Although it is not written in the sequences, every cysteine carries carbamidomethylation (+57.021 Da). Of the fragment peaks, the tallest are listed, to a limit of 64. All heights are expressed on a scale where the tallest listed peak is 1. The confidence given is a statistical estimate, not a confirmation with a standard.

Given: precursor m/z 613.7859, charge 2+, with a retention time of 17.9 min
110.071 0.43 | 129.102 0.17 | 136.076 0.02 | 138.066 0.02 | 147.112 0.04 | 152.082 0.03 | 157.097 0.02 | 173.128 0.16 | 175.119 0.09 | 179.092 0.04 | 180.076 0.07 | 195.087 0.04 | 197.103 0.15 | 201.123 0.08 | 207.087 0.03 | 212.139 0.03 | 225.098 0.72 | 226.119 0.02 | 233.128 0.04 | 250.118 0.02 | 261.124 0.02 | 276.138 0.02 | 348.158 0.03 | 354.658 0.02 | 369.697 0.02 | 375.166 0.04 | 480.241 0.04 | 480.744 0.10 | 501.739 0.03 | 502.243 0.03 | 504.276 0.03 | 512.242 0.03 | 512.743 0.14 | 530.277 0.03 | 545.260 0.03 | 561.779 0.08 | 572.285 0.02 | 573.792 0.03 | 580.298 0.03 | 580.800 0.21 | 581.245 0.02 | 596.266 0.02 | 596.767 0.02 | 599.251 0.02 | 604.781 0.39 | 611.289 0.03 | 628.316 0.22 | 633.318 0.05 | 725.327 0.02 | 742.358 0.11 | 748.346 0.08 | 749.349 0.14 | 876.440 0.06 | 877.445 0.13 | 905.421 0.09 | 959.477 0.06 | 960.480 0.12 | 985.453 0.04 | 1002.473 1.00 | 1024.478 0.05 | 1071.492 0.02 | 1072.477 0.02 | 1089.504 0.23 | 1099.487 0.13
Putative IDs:
- HSPYNPNNQR 0.99
Calculated monoisotopic mass: 1225.5588 Da
Precursor mass error: -1.3 ppm
Matched intensity: 61%
Bond coverage: 6 of 9
Observed mass: 1225.557 Da
Annotated peaks:
110.071 0.43 (Imm-H) | 129.102 0.17 (none) | 136.076 0.02 (Imm-Y) | 138.066 0.02 (none) | 147.112 0.04 (none) | 152.082 0.03 (none) | 157.097 0.02 (none) | 173.128 0.16 (none) | 175.119 0.09 (y1) | 179.092 0.04 (none) | 180.076 0.07 (none) | 195.087 0.04 (none) | 197.103 0.15 (a2) | 201.123 0.08 (none) | 207.087 0.03 (b2-H2O) | 212.139 0.03 (none) | 225.098 0.72 (b2) | 226.119 0.02 (none) | 233.128 0.04 (internal-PY-CO) | 250.118 0.02 (none) | 261.124 0.02 (internal-PY) | 276.138 0.02 (none) | 348.158 0.03 (none) | 354.658 0.02 (none) | 369.697 0.02 (none) | 375.166 0.04 (internal-PYN) | 480.241 0.04 (none) | 480.744 0.10 (none) | 501.739 0.03 (y8++) | 502.243 0.03 (y8++ 13C) | 504.276 0.03 (none) | 512.242 0.03 (none) | 512.743 0.14 (none) | 530.277 0.03 (none) | 545.260 0.03 (y9++) | 561.779 0.08 (none) | 572.285 0.02 (none) | 573.792 0.03 (none) | 580.298 0.03 (none) | 580.800 0.21 (none) | 581.245 0.02 (b5-H2O) | 596.266 0.02 (none) | 596.767 0.02 (none) | 599.251 0.02 (b5) | 604.781 0.39 (p-H2O++) | 611.289 0.03 (y5-NH3) | 628.316 0.22 (y5) | 633.318 0.05 (none) | 725.327 0.02 (y6-NH3) | 742.358 0.11 (y6) | 748.346 0.08 (none) | 749.349 0.14 (none) | 876.440 0.06 (none) | 877.445 0.13 (none) | 905.421 0.09 (y7) | 959.477 0.06 (none) | 960.480 0.12 (none) | 985.453 0.04 (y8-NH3) | 1002.473 1.00 (y8) | 1024.478 0.05 (none) | 1071.492 0.02 (y9-H2O) | 1072.477 0.02 (y9-NH3) | 1089.504 0.23 (y9) | 1099.487 0.13 (none)
Likely interfering peptide: TVM[Oxidation]KDETVER, charge 2, m/z 612.30; its peaks: 201.123 b2; 348.158 b3; 504.276 y4; 633.318 y5; 748.346 y6; 876.440 y7

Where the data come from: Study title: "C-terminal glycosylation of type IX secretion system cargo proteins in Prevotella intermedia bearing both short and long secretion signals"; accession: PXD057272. The sample comes from Prevotella intermedia ATCC 25611 = DSM 20706. Experimental condition: strain: ATCC 25611; medium: brain-heart infusion and tryptic soy broth with hemin, vitamin K and cysteine; time: 24 h growth. For digestion, trypsin was used. The instrument used was Orbitrap Fusion Lumos.